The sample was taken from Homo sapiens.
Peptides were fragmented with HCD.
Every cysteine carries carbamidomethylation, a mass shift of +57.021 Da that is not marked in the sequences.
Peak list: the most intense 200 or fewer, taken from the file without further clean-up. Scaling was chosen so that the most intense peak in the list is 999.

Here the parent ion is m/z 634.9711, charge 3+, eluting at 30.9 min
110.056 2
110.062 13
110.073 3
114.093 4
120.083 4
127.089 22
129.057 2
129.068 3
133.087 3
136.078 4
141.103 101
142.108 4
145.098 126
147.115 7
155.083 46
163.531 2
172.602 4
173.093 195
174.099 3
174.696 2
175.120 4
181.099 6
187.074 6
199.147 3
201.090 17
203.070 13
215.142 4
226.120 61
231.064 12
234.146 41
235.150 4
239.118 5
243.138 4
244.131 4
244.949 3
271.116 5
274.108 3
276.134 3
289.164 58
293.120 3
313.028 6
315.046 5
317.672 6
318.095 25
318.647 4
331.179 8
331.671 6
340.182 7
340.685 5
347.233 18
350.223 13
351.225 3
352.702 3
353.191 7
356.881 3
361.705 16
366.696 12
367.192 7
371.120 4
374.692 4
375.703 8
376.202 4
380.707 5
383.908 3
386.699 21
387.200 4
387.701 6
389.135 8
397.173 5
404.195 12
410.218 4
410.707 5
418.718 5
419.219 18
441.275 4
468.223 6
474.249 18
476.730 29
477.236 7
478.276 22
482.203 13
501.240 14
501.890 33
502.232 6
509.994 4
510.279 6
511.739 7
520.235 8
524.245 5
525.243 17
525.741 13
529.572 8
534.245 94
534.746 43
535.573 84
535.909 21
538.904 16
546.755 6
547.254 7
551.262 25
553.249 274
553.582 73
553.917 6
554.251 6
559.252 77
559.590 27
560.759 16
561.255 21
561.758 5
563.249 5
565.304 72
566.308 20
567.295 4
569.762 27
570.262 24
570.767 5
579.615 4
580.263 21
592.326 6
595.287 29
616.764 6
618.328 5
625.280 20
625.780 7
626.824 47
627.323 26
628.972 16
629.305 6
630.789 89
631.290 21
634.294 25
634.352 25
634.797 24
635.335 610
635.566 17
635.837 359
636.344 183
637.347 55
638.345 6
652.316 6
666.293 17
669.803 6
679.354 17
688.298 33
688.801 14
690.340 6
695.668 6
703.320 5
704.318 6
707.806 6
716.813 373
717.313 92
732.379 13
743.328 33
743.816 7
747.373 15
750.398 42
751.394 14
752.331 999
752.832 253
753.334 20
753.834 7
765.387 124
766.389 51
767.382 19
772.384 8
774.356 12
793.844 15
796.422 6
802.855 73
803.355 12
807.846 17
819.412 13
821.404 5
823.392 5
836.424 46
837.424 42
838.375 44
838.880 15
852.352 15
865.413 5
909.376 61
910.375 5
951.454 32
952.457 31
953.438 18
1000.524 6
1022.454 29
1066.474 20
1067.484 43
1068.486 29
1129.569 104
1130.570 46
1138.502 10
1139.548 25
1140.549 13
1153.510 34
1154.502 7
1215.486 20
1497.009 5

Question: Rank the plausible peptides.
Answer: VKATAGDTHLGGEDFDNR (99%)

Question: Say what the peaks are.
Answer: {"110.073": "immonium H", "120.083": "immonium F", "129.068": "AG internal", "141.103": "b3-H2O++", "145.098": "AT-CO internal", "155.083": "AT-H2O internal", "173.093": "AT internal", "174.099": "AT internal isotope", "175.120": "y1", "187.074": "GE internal", "226.120": "ATA-H2O internal", "239.118": "TH internal", "244.131": "ATA internal", "276.134": "y4++", "289.164": "y2", "404.195": "y3", "511.739": "y9++", "535.573": "y15+++", "535.909": "y15+++ isotope", "551.262": "y4", "559.252": "y16+++", "559.590": "y16+++ isotope", "580.263": "y10++", "628.972": "precursor-H2O+++", "629.305": "precursor-H2O+++ isotope", "630.789": "y11++", "631.290": "y11++ isotope", "666.293": "y5", "688.298": "y12++", "688.801": "y12++ isotope", "707.806": "y13-H2O++", "716.813": "y13++", "717.313": "y13++ isotope", "743.328": "y14-H2O++", "743.816": "y14-NH3++", "752.331": "y14++", "752.832": "y14++ isotope", "753.334": "y14++ 2nd isotope", "753.834": "y14++ 3rd isotope", "793.844": "y15-H2O++", "802.855": "y15++", "803.355": "y15++ isotope", "838.375": "y16++", "838.880": "y16++ isotope", "852.352": "y7", "909.376": "y8", "910.375": "y8 isotope", "1022.454": "y9"}
Likely co-fragmented peptide: LVHQNSASDDAEASMISK/3 at m/z 634.97, with y1 147.115, y2 234.146, y3 347.233, b3 350.223, y4 478.276, y5 565.304, b5 592.326, y6 636.344, b6 679.354, b7 750.398, y7 765.387, y8 836.424, b8 837.424, y9 951.454, b9 952.457, y10 1066.474, b10 1067.484, y11 1153.510